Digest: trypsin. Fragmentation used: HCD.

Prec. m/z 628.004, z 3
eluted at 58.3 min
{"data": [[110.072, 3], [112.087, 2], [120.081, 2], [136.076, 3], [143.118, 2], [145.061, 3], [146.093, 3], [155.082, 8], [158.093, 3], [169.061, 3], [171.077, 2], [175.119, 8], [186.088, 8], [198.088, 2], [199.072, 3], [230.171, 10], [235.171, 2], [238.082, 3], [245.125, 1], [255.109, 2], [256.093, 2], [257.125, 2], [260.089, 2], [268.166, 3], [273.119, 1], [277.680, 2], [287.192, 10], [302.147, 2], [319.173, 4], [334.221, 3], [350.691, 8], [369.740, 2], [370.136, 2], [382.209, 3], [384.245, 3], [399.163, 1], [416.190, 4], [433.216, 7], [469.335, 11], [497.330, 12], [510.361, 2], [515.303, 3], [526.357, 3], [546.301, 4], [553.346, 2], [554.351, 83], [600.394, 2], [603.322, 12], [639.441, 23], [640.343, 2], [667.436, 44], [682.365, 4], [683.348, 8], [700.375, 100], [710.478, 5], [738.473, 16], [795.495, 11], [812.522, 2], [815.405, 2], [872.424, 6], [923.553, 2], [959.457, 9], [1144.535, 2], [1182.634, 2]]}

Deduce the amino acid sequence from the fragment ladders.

Precursor m/z = 628.004, charge = 3+, neutral mass = 1880.990 Da.

y series, C-terminal end first, starting from the mass of water plus a proton (19.018):
y1 175.119: +156.101 = R
y3 319.173: +144.054 = a gap that could be G + S
y4 433.216: +114.043 = N
y5 546.301: +113.085 = L/I
y6 603.322: +57.021 = G
y7 700.375: +97.053 = P
y8 815.405: +115.030 = D
y9 872.424: +57.019 = G
y10 959.457: +87.033 = S
y12 1144.535: +185.078 = a gap that could be A + N, or G + Q
Remainder from the last y ion to MH+: 737.46 = a gap of unknown composition

b series (read from the N-terminus; start 1.007, a proton):
b1 287.192: +286.185 = G with the terminal +229.16
b2 384.245: +97.053 = P
b3 497.330: +113.085 = L/I
b4 554.351: +57.021 = G
b5 667.436: +113.085 = L/I
b6 738.473: +71.037 = A
b7 795.495: +57.022 = G
b8 923.553: +128.058 = Q
b ion 1182.634: +259.081 = a gap that could be C(+57.02) + V, or M + Q

So far the sequence reads [+229.1629]-GPLGLAGQSGDPGLN[gap 144.054]R, with masses in place of the unread parts. Leu and Ile weigh the same, so both are written L.

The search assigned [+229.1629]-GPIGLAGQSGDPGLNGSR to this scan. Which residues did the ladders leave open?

144.054 Da is GS, whose residues add up to 144.053.
Peptide mass: 1880.991 Da (calculated).

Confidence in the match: high
Peak labels: 700.38 = y(7), 554.35 = b(4), 667.44 = b(5), 639.44 = a(5), 738.47 = b(6), 603.32 = y(6), 497.33 = b(3), 469.34 = a(3), 795.50 = b(7), 287.19 = b(1), 230.17 = whole tag, 959.46 = y(10), 683.35 = y(7)-NH3, 350.69 = y(7)^2+, 186.09 = int GQ, 155.08 = int PG, 175.12 = y(1), 433.22 = y(4), 872.42 = y(9), 710.48 = a(6), 546.30 = y(5), 682.37 = y(7)-H2O, 319.17 = y(3), 416.19 = y(4)-NH3, 158.09 = y(1)-NH3, 526.36 = a(4), 268.17 = int PIG, 145.06 = int SG, 384.25 = b(2), 382.21 = int PGLN, 923.55 = b(8), 257.13 = int AGQ, 112.09 = immonium R-NH3, 1182.63 = b(11), 255.11 = int GQS-H2O, 815.41 = y(8), 260.09 = int SGD, 302.15 = y(3)-NH3, 1144.54 = y(12), 273.12 = int GQS, 245.13 = y(2)-NH3